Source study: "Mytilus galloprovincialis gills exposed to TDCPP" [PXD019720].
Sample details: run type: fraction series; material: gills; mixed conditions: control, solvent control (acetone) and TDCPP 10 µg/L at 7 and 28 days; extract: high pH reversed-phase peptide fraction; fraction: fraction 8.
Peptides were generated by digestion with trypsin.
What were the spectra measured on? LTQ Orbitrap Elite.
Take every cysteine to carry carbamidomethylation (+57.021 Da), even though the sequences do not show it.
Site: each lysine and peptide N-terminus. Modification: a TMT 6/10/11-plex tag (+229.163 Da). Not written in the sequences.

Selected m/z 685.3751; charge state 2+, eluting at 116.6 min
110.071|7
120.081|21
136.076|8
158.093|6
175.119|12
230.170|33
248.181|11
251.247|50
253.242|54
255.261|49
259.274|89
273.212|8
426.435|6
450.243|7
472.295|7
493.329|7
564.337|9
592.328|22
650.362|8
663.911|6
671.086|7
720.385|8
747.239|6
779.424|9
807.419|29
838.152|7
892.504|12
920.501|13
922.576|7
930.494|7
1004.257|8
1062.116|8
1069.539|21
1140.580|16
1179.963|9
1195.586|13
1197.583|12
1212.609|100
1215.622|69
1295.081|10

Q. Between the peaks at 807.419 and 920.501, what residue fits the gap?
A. Delta = 113.082; match: leucine or isoleucine (L/I) (residue mass 113.084).

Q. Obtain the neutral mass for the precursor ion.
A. 1368.736 Da, the result of (m/z minus 1.00728) times 2.

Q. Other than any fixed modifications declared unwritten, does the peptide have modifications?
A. No, none to report.

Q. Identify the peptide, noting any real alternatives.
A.
* ASGFQSLQFR: very strong, 99%

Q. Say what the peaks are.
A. 120.081 = Imm-F, 158.093 = y1-NH3, 175.119 = y1, 230.170 = whole tag, 273.212 = a1, 450.243 = y3, 564.337 = a4, 592.328 = b4, 650.362 = y5, 720.385 = b5, 779.424 = a6, 807.419 = b6, 892.504 = a7, 920.501 = b7, 1069.539 = y9

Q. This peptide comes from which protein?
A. Tryptophan 2,3-dioxygenase (MGAL_10B011602, A0A8B6BRX6), residues 155 to 164; it is shared, with other genes numbering 2.